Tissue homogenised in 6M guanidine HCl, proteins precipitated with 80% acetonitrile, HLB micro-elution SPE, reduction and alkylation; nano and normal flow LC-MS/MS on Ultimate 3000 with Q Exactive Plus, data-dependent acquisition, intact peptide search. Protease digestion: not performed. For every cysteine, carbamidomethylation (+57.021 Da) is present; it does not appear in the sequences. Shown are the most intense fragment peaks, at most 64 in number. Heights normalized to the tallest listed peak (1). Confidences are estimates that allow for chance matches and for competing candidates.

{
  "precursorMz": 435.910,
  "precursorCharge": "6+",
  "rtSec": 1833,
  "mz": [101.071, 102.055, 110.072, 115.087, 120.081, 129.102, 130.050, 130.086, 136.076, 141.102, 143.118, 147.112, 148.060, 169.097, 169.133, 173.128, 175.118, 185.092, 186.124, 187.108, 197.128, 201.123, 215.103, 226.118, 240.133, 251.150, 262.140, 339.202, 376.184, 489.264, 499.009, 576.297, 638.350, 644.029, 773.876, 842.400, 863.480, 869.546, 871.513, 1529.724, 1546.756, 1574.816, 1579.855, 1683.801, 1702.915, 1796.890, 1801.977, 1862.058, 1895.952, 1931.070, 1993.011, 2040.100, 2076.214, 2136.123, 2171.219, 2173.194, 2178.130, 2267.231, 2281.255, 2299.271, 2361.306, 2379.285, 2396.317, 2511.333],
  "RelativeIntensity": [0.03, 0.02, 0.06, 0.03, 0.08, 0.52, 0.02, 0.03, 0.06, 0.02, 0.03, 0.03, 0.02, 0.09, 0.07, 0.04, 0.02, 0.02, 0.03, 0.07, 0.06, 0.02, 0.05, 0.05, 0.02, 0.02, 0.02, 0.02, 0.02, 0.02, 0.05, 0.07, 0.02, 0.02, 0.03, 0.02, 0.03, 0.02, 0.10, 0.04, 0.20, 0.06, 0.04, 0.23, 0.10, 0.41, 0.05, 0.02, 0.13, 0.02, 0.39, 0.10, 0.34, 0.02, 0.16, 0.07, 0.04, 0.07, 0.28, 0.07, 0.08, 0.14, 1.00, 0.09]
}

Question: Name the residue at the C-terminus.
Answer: Lysine [K].

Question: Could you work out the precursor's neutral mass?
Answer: The neutral mass is 2609.416 Da, from (m/z − 1.00728) × 6.

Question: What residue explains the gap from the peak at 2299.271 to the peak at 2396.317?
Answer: Observed 97.046, residue mass 97.053, matched to proline (P).

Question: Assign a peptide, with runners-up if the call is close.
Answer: VDPQIQKVKSQEREQIKSLNDK - 99%

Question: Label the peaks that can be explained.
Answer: 101.071 (imm(Q)) | 102.055 (imm(E)) | 129.102 (y(1)-H2O) | 130.086 (y(1)-NH3) | 147.112 (y(1)) | 187.108 (a(2)) | 215.103 (b(2)) | 262.140 (y(2)) | 339.202 (int. PQI) | 376.184 (y(3)) | 489.264 (y(4)) | 576.297 (y(5)) | 644.029 (y(16)³⁺) | 1574.816 (y(13)) | 1702.915 (y(14)) | 1801.977 (y(15)) | 2040.100 (y(17)-H2O) | 2171.219 (y(18)) | 2281.255 (y(19)-H2O) | 2299.271 (y(19)) | 2379.285 (y(20)-NH3) | 2396.317 (y(20)) | 2511.333 (y(21))